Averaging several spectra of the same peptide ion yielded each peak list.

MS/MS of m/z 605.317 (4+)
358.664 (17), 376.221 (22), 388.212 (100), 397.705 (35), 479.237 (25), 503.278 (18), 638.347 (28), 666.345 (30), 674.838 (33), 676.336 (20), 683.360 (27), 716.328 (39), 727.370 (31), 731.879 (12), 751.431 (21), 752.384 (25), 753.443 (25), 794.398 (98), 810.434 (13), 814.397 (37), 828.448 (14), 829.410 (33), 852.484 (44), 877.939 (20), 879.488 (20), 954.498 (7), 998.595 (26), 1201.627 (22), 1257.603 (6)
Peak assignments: [(358.664, "b6++"), (376.221, "y7++"), (388.212, "y4"), (479.237, "b8++"), (638.347, "y6"), (666.345, "int. PSRPDI"), (674.838, "y12++"), (716.328, "b6"), (751.431, "y7"), (752.384, "y20+++"), (829.410, "b7"), (852.484, "y8"), (1201.627, "y11")]
Rank 1: YPSRPDIQIFSDFTLHIPSGK (0.99)
Molecular formula: C112H168N28O32
Theoretical neutral mass: 2417.2379 Da
Bonds covered: 10 of 20
Order not fixed by the main ion series: P2-D6, S11-F13, H16-I17, P18-K21

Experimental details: organism=Zea mays. Which fragmentation method? CID.